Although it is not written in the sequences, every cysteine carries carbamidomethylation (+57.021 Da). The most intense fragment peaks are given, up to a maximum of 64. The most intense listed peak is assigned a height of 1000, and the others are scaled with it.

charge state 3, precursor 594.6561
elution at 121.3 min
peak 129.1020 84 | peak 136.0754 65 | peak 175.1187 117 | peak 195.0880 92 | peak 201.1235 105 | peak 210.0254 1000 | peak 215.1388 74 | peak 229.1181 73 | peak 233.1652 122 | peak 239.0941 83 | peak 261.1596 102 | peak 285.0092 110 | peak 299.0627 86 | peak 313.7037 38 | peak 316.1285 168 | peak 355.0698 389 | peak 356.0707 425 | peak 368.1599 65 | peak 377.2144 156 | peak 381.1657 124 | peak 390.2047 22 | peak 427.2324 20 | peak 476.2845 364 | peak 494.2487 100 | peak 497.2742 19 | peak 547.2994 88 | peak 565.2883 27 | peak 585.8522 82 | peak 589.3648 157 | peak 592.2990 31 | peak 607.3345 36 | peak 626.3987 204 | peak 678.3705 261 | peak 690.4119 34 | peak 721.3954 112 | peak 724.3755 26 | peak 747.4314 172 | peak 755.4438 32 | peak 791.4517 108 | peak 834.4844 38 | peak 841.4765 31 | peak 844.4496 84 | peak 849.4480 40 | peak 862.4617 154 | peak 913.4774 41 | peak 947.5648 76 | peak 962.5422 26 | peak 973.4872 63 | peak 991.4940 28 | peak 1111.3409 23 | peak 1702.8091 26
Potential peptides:
#1 GHWIIALEDGTLVTTR 99%
Formula: C80H128N22O24; Monoisotopic mass: 1780.9472 Da; Precursor mass error: -0.4 ppm; Matched intensity: 34%; Bond coverage: 13 of 15; Source protein: Dimethylglycine dehydrogenase, mitochondrial (CELE_Y37E3.17, A0A486WWC6); Location: 220-235; Taxon: Caenorhabditis elegans
Ions assigned: 175.1187 (y1), 377.2144 (y3), 476.2845 (y4), 589.3648 (y5), 690.4119 (y6), 747.4314 (y7), 862.4617 (y8), 991.4940 (y9), 195.0880 (b2), 381.1657 (b3), 494.2487 (b4), 607.3345 (b5), 678.3705 (b6), 791.4517 (b7), 844.4496 (y8-18), 973.4872 (y9-18)

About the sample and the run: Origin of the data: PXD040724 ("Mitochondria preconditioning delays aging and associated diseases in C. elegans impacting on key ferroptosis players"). The sample was prepared from Caenorhabditis elegans. The sample: material: whole worms; extract: tryptic digest of worm lysate. Protease for the digest: trypsin. MS instrument: Q Exactive.